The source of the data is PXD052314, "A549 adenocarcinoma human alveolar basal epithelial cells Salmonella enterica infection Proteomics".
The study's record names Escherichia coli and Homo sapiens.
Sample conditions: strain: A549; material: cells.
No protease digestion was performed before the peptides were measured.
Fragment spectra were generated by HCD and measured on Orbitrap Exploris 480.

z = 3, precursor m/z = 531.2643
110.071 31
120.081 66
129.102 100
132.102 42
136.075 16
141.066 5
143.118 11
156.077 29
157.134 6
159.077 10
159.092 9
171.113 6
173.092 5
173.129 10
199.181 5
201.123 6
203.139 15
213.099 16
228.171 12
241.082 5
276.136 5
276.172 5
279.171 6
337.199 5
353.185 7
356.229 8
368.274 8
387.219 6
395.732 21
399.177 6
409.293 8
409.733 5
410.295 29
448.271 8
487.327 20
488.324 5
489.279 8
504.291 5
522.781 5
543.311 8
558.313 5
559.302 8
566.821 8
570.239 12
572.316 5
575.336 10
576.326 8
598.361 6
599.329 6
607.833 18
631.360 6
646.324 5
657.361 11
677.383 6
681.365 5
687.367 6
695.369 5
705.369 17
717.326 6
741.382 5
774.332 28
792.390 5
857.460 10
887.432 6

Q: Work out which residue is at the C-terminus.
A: Histidine, H.

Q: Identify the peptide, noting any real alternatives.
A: RYKQEIGFGNWGH 0.99

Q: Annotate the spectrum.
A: 156.077 is y(1) | 213.099 is y(2) | 399.177 is y(3) | 570.239 is y(5) | 774.332 is y(7) | 887.432 is y(8) | 448.271 is b(3) | 576.326 is b(4) | 705.369 is b(5) | 353.185 is b(5)²⁺ | 409.733 is b(6)²⁺ | 558.313 is b(4)-H2O | 559.302 is b(4)-NH3 | 687.367 is b(5)-H2O | 857.460 is b(7)-H2O | 110.071 is immonium H | 120.081 is immonium F | 136.075 is immonium Y | 159.092 is immonium W

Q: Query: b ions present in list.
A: b3, b4, b5 and b6.

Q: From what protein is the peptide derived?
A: Mid1-interacting protein 1 (MID1IP1, Q9NPA3, Homo sapiens), residues 171 to 183.

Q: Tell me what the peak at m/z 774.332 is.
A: The annotation at m/z 774.332 is y(7), which stands for the last 7 residues (GFGNWGH), charge 1+.

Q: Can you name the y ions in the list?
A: y1, y2, y3, y5, y7 and y8.